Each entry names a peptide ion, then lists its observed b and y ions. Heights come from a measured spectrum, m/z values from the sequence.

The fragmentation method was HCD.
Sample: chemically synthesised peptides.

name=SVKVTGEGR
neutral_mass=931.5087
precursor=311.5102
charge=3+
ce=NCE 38
mz	Int.	Ion
175.119	999	y_1
187.108	113	b_2
232.140	509	y_2
361.183	73	y_3
418.204	259	y_4
519.252	294	y_5
618.321	173	y_6

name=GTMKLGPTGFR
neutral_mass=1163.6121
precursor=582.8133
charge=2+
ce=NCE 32
mz	Int.	Ion
159.076	46	b_2
175.119	118	y_1
379.209	51	y_3
418.212	38	b_4
438.259	219	y_8^2+
480.257	20	y_4
503.779	132	y_9^2+
531.296	235	b_5
554.303	61	y_10^2+
577.309	257	y_5
588.317	68	b_6
634.331	999	y_6
747.415	786	y_7
875.510	139	y_8
1006.550	23	y_9

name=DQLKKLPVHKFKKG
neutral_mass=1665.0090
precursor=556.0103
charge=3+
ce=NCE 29
mz	Int.	Ion
204.134	683	y_2
244.093	999	b_2
357.177	204	b_3
372.729	600	y_6^2+
461.790	96	b_8^2+
470.790	364	y_8^2+
479.298	210	y_4
527.332	257	y_9^2+
530.319	603	b_9^2+
591.380	464	y_10^2+
594.367	227	b_10^2+
607.393	505	y_5
655.427	781	y_11^2+
667.901	177	b_11^2+
711.969	911	y_12^2+
726.451	170	b_6
731.948	738	b_12^2+
744.452	342	y_6
940.573	129	y_8

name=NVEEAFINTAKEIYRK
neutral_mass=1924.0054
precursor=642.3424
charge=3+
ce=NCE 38
mz	Int.	Ion
147.113	142	y_1
214.119	790	b_2
303.214	113	y_2
343.161	214	b_3
418.753	50	y_6^2+
454.272	34	y_7^2+
466.277	228	y_3
472.204	29	b_4
504.795	91	y_8^2+
543.241	16	b_5
561.817	409	y_9^2+
579.361	306	y_4
618.359	396	y_10^2+
691.893	393	y_11^2+
708.404	537	y_5
727.412	415	y_12^2+
791.933	200	y_13^2+
836.499	455	y_6
856.454	337	y_14^2+
907.536	450	y_7
1008.584	461	y_8
1122.627	999	y_9
1235.711	403	y_10
1382.779	114	y_11
1453.816	52	y_12

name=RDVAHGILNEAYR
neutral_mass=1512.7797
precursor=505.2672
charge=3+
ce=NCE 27
mz	Int.	Ion
175.119	210	y_1
290.154	269	b_5^2+
318.664	999	b_6^2+
338.182	42	y_2
375.206	522	b_7^2+
409.219	122	y_3
431.748	227	b_8^2+
442.241	260	b_4
468.251	56	y_8^2+
488.770	119	b_9^2+
536.780	82	y_9^2+
538.262	119	y_4
553.291	93	b_10^2+
579.300	335	b_5
588.810	57	b_11^2+
636.321	191	b_6
652.305	513	y_5
670.341	61	b_12^2+
749.405	75	b_7
765.389	587	y_6
862.489	43	b_8
878.473	99	y_7
935.495	248	y_8

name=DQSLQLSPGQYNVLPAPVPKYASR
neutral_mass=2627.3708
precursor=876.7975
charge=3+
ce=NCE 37
mz	Int.	Ion
175.119	54	y_1
244.093	547	b_2
262.151	34	y_2
312.677	4	y_5^2+
331.125	282	b_3
333.188	53	y_3
361.203	53	y_6^2+
410.737	4	y_7^2+
444.209	65	b_4
459.264	42	y_8^2+
494.782	15	y_9^2+
496.251	70	y_4
543.309	38	y_10^2+
572.267	37	b_5
599.851	15	y_11^2+
685.352	30	b_6
721.399	289	y_6
772.384	57	b_7
820.468	16	y_7
917.520	198	y_8
929.005	22	y_17^2+
972.521	17	y_18^2+
988.557	61	y_9
1054.516	4	b_10
1085.610	999	y_10
1198.694	252	y_11
1297.763	55	y_12
1411.806	63	y_13
1574.869	34	y_14
1759.949	9	y_16
1857.002	9	y_17

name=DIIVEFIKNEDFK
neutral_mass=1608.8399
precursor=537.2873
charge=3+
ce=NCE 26
mz	Int.	Ion
147.113	23	y_1
229.118	180	b_2
294.181	167	y_2
342.202	45	b_3
390.698	5	y_6^2+
409.208	10	y_3
441.271	2	b_4
520.774	44	y_8^2+
538.251	5	y_4
585.295	127	y_9^2+
634.830	336	y_10^2+
652.294	33	y_5
691.372	999	y_11^2+
747.914	2	y_12^2+
780.389	44	y_6
893.473	27	y_7
1040.541	35	y_8
1169.584	46	y_9

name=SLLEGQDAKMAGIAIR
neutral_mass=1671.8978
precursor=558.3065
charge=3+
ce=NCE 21
mz	Int.	Ion
175.119	3	y_1
201.123	237	b_2
314.207	78	b_3
359.240	21	y_3
366.215	4	y_7^2+
430.263	8	y_8^2+
443.250	38	b_4
465.781	37	y_9^2+
471.748	10	b_9^2+
472.324	6	y_4
523.295	17	y_10^2+
529.346	75	y_5
537.268	13	b_10^2+
572.787	26	b_11^2+
587.324	14	y_11^2+
600.383	25	y_6
601.298	5	b_12^2+
615.835	272	y_12^2+
657.840	7	b_13^2+
680.356	460	y_13^2+
731.423	20	y_7
736.898	999	y_14^2+
743.357	12	b_7
793.440	8	y_15^2+
814.394	8	b_8
942.489	14	b_9
1073.530	4	b_10

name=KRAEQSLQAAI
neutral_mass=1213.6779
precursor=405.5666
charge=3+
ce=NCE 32
mz	Int.	Ion
132.102	999	y_1
203.139	207	y_2
285.203	29	b_2
307.174	25	b_5^2+
350.690	166	b_6^2+
356.240	31	b_3
407.233	465	b_7^2+
471.262	521	b_8^2+
485.283	72	b_4
506.780	217	b_9^2+
542.299	25	b_10^2+
613.342	118	b_5
700.374	112	b_6
813.458	185	b_7
941.516	53	b_8
1012.553	18	b_9

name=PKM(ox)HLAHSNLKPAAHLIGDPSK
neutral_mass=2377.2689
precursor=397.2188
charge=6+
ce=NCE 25
mz	Int.	Ion
147.113	143	y_1
166.102	236	y_3^2+
226.155	52	b_2
234.145	311	y_2
255.628	23	b_4^2+
277.815	23	b_7^3+
308.669	13	y_6^2+
312.170	46	b_5^2+
331.198	828	y_3
344.840	25	b_9^3+
347.689	19	b_6^2+
365.211	24	y_7^2+
369.205	36	y_11^3+
416.218	80	b_7^2+
425.233	44	b_11^3+
446.225	35	y_4
457.584	20	b_12^3+
459.734	35	b_8^2+
481.263	18	b_13^3+
503.246	358	y_5
504.777	19	y_10^2+
504.942	140	b_14^3+
510.249	28	b_4
516.756	129	b_9^2+
550.628	999	b_15^3+
553.304	70	y_11^2+
573.298	170	b_10^2+
588.323	202	b_16^3+
616.330	65	y_6
617.351	24	y_12^2+
637.345	35	b_11^2+
683.367	31	b_19^3+
694.370	17	b_6
756.909	19	b_14^2+

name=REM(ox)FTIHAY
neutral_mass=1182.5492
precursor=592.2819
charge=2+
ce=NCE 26
mz	Int.	Ion
182.081	51	y_1
253.118	71	y_2
286.151	7	b_2
341.155	14	b_5^2+
376.192	5	y_6^2+
390.177	168	y_3
433.186	5	b_3
466.226	999	b_7^2+
501.745	531	b_8^2+
503.261	17	y_4
580.255	9	b_4
681.302	52	b_5
794.387	499	b_6
931.445	74	b_7

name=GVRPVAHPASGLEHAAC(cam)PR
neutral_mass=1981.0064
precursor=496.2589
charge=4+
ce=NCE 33
mz	Int.	Ion
157.097	205	b_2
175.119	571	y_1
272.172	226	y_2
356.171	346	y_6^2+
359.211	285	b_7^2+
422.540	978	y_12^3+
432.202	243	y_3
468.226	233	y_13^3+
470.253	580	b_14^3+
477.235	225	y_8^2+
503.239	800	y_4
515.283	237	b_11^2+
549.261	893	y_10^2+
557.279	260	y_16^3+
571.825	155	b_12^2+
574.277	975	y_5
580.357	751	b_6
584.780	437	y_11^2+
603.306	334	b_18^3+
609.313	252	y_17^3+
633.306	999	y_12^2+
636.346	761	b_13^2+
711.336	270	y_6
717.415	799	b_7
840.378	158	y_7

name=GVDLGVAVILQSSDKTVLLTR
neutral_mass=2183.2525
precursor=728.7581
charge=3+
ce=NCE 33
mz	Int.	Ion
157.097	405	b_2
175.119	83	y_1
272.124	999	b_3
276.167	55	y_2
385.208	145	b_4
389.251	81	y_3
442.230	201	b_5
502.335	128	y_4
541.298	66	b_6
560.322	40	y_10^2+
601.403	67	y_5
612.335	41	b_7
624.351	115	y_11^2+
680.893	343	y_12^2+
702.451	76	y_6
711.404	22	b_8
737.435	360	y_13^2+
786.970	328	y_14^2+
822.488	818	y_15^2+
830.546	149	y_7
872.022	246	y_16^2+
900.533	852	y_17^2+
945.573	64	y_8
957.075	141	y_18^2+
1005.578	31	b_20^2+
1014.589	341	y_19^2+
1032.605	129	y_9
1119.637	297	y_10
1247.695	258	y_11
1360.779	265	y_12
1473.864	123	y_13
1572.932	20	y_14
1643.969	20	y_15

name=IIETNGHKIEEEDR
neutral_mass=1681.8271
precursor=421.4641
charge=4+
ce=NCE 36
mz	Int.	Ion
175.119	795	y_1
227.175	52	b_2
290.146	383	y_2
371.516	26	y_9^3+
419.188	291	y_3
459.730	52	y_7^2+
528.259	190	y_8^2+
548.231	399	y_4
556.770	141	y_9^2+
613.792	132	y_10^2+
664.315	207	y_11^2+
677.274	756	y_5
728.837	162	y_12^2+
790.358	999	y_6
918.453	670	y_7
1055.512	34	y_8
1112.533	27	y_9